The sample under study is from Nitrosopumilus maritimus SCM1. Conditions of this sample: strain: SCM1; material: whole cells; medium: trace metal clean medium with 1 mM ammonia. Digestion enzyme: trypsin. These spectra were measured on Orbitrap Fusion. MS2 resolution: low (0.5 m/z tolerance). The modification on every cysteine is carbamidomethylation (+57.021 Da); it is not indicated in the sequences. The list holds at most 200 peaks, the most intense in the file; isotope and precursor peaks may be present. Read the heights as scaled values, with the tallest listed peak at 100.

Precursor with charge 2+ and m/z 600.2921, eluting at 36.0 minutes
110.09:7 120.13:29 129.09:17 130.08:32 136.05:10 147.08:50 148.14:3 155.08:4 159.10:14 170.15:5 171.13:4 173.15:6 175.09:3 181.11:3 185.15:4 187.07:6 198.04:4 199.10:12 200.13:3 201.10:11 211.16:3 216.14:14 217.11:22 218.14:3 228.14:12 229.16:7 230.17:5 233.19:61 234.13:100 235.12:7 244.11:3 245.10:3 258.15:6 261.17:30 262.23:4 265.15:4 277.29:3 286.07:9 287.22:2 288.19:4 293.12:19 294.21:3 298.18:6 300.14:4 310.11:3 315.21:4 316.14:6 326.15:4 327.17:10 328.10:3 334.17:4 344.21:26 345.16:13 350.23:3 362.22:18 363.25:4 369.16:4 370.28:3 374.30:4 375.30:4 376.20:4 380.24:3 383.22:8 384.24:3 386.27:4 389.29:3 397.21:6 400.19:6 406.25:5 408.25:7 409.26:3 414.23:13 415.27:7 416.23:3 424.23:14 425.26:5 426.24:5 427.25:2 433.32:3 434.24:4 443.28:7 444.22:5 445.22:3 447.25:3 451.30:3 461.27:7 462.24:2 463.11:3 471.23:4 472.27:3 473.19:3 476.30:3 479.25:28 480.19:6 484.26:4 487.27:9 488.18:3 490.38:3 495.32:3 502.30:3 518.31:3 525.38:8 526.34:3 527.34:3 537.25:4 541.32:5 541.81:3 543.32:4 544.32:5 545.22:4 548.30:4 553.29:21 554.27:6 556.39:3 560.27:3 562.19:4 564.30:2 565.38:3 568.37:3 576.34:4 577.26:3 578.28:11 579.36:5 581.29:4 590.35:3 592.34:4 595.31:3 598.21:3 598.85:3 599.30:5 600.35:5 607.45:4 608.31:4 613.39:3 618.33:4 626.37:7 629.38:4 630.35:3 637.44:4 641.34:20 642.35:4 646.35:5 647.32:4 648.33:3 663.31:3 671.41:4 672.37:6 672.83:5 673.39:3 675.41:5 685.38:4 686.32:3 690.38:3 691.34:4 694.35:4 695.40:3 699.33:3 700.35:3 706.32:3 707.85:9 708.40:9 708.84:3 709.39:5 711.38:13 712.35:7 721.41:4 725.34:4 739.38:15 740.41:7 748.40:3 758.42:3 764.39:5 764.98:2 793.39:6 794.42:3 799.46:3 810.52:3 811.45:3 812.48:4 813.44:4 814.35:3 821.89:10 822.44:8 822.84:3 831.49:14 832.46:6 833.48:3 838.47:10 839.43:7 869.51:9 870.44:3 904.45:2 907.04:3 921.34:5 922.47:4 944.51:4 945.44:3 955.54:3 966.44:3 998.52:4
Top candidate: FIYEWVQSQ (almost certain)
Modifications: none
Theoretical neutral mass: 1198.5659 Da
Intensity explained: 37%
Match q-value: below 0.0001
Source protein: Uncharacterized protein (Nmar_0377, A9A574)
Residues: 287-295
Order not fixed by the main ion series: F1-I2
Peak annotations:
y1 147.08
y2 234.13
y3 362.22
y4 461.27
b2 261.17
b3 424.23
b4 553.29
b5 739.38
b6 838.47
y1-H2O 129.09
y1-NH3 130.08
y2-H2O 216.14
y2-NH3 217.11
y3-H2O 344.21
b3-H2O 406.25
a2 233.19
a5 711.38
immonium Y 136.05
immonium W 159.10
y3 isotope 363.25
b3 isotope 425.26
y4 isotope 462.24
b4 isotope 554.27
b5 isotope 740.41